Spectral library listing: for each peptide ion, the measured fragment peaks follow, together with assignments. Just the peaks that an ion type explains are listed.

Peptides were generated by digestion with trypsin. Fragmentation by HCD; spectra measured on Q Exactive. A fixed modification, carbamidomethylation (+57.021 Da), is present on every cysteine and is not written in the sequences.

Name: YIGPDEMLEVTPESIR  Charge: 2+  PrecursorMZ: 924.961
127.087[0.04] "internal GP-CO";
136.076[0.30] "imm. Y";
155.082[0.05] "internal GP";
175.119[0.16] "y1";
201.123[0.04] "internal VT";
213.087[0.07] "internal PD";
249.160[0.55] "a2";
270.108[0.20] "internal GPD";
277.154[0.13] "b2";
288.204[0.05] "y2";
334.176[0.08] "b3";
342.130[0.12] "internal PDE";
375.235[0.11] "y3";
383.192[0.05] "internal IGPD";
399.152[0.16] "internal GPDE";
473.171[0.09] "internal PDEM";
528.249[0.05] "b5-H2O";
546.256[0.04] "b5";
586.252[0.06] "internal PDEML";
601.331[0.93] "y5";
647.303[0.04] "a6";
657.286[0.09] "b6-H2O";
675.301[0.05] "b6";
702.378[1.00] "y6";
715.297[0.05] "internal PDEMLE";
758.372[0.18] "y13++";
777.879[0.08] "y14-H2O++";
786.883[0.32] "y14++";
788.324[0.04] "b7-H2O";
801.447[0.68] "y7";
806.338[0.11] "b7";
843.420[0.08] "y15++";
912.475[0.05] "y8-H2O";
915.952[0.07] "p-H2O++";
919.425[0.05] "b8";
930.490[0.95] "y8";
1043.573[0.81] "y9";
1048.465[0.05] "b9";
1147.531[0.06] "b10";
1174.613[0.45] "y10";
1303.657[0.18] "y11";
1418.685[0.09] "y12";
1515.738[0.12] "y13";
1572.759[0.49] "y14"
How sure: secure

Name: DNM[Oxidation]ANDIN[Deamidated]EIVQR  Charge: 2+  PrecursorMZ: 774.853
175.119[0.52] "y1";
230.077[0.34] "b2";
303.178[0.43] "y2";
360.086[0.16] "b3-NH3";
377.113[0.62] "b3";
402.246[0.65] "y3";
414.196[0.20] "internal ANDI";
448.149[0.24] "b4";
660.192[0.18] "b6-NH3";
742.853[0.26] "p-CH4SO++";
759.400[1.00] "y6";
872.482[0.51] "y7";
987.512[0.54] "y8";
1101.554[0.88] "y9";
1172.591[0.71] "y10"
How sure: probable

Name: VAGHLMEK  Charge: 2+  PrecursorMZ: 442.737
72.082[1.00] "imm. V";
84.082[0.16] "imm. K-NH3";
86.097[0.01] "imm. L/I";
102.056[0.04] "imm. E";
110.072[0.07] "imm. H";
129.103[0.18] "y1-H2O";
130.087[0.12] "y1-NH3";
143.118[0.39] "a2";
147.113[0.19] "y1";
171.113[0.20] "b2";
195.088[0.09] "internal GH";
228.135[0.02] "b3";
258.144[0.04] "y2-H2O";
266.124[0.04] "internal AGH";
276.156[0.04] "y2";
308.171[0.09] "internal GHL";
329.172[0.19] "y5++";
337.199[0.02] "a4";
357.684[0.25] "y6++";
365.195[0.03] "b4";
379.206[0.02] "internal AGHL";
393.202[0.45] "y7++";
407.196[0.09] "y3";
439.209[0.03] "internal GHLM";
450.281[0.02] "a5";
478.272[0.03] "b5";
520.277[0.10] "y4";
609.316[0.03] "b6";
657.334[0.03] "y5";
714.360[0.27] "y6";
738.354[0.06] "b7";
785.393[0.24] "y7"
How sure: secure

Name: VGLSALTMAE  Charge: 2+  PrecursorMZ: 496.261
72.082[0.29] "imm. V";
74.061[0.04] "imm. T";
84.045[0.17] "imm. E-H2O";
86.097[0.56] "imm. L/I";
102.056[0.17] "imm. E";
104.053[0.39] "imm. M";
129.103[0.25] "a2";
130.050[0.23] "y1-H2O";
143.117[0.04] "internal GL-CO";
148.061[1.00] "y1";
157.097[0.12] "b2";
159.076[0.04] "internal SA";
171.112[0.05] "internal GL";
173.128[0.02] "internal LS-CO";
175.090[0.06] "internal MA-CO";
197.128[0.05] "internal LT-H2O";
201.086[0.07] "y2-H2O";
201.123[0.03] "internal LS";
203.085[0.10] "internal MA";
205.101[0.13] "internal TM-CO";
215.139[0.04] "internal LT";
219.098[0.69] "y2";
233.095[0.14] "internal TM";
240.134[0.04] "internal GLS-H2O";
254.150[0.05] "internal LSA-H2O";
258.144[0.04] "internal GLS";
270.182[0.03] "b3";
272.160[0.04] "internal LSA";
286.176[0.04] "internal ALT";
304.131[0.07] "internal TMA";
329.183[0.06] "internal GLSA";
350.138[0.06] "y3";
373.210[0.04] "internal SALT";
400.256[0.02] "a5";
410.239[0.06] "b5-H2O";
428.250[0.09] "b5";
523.323[0.02] "b6-H2O";
541.333[0.03] "b6";
642.380[0.04] "b7";
755.407[0.05] "b8-H2O"
How sure: secure